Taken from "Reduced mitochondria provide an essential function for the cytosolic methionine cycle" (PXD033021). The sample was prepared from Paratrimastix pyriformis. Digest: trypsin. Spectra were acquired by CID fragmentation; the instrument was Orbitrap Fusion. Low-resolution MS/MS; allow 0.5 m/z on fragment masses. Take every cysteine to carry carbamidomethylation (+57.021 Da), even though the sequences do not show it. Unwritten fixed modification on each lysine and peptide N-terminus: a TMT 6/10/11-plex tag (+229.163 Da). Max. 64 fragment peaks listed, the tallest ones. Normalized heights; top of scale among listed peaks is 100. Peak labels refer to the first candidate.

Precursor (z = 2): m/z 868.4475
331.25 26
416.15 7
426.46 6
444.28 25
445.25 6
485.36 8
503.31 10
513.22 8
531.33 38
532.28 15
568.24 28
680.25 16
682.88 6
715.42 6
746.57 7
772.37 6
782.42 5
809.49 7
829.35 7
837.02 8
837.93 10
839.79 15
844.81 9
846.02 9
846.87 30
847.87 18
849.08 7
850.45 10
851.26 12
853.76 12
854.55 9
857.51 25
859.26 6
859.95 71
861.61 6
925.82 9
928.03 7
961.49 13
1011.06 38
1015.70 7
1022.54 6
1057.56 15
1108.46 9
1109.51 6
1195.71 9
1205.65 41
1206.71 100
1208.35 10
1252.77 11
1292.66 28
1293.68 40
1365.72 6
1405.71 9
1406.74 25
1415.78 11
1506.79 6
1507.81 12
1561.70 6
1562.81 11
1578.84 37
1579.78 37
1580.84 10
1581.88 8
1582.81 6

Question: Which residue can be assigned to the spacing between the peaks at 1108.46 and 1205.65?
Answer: The spacing of 97.19 matches proline (P), whose residue mass is 97.05.

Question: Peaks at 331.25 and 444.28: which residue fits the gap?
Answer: Spacing 113.03 -> leucine or isoleucine (L/I), residue mass 113.08.

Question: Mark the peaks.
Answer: 485.36 -> y3, 1108.46 -> y10, 1205.65 -> y11, 1292.66 -> y12, 1405.71 -> y13, 331.25 -> b1, 444.28 -> b2, 531.33 -> b3, 715.42 -> b5, 772.37 -> b6, 1561.70 -> b13, 426.46 -> b2-H2O, 513.22 -> b3-H2O, 503.31 -> a3, 445.25 -> b2 iso1, 532.28 -> b3 iso1, 1109.51 -> y10 iso1

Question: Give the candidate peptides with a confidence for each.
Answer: TLSPSGTSFSGYFR 99%

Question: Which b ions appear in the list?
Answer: b1, b2, b3, b5, b6 and b13.

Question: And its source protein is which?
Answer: Ectonucleoside triphosphate diphosphohydrolase 3 (PAPYR_10223, A0ABQ8U6D5), residues 493 to 506.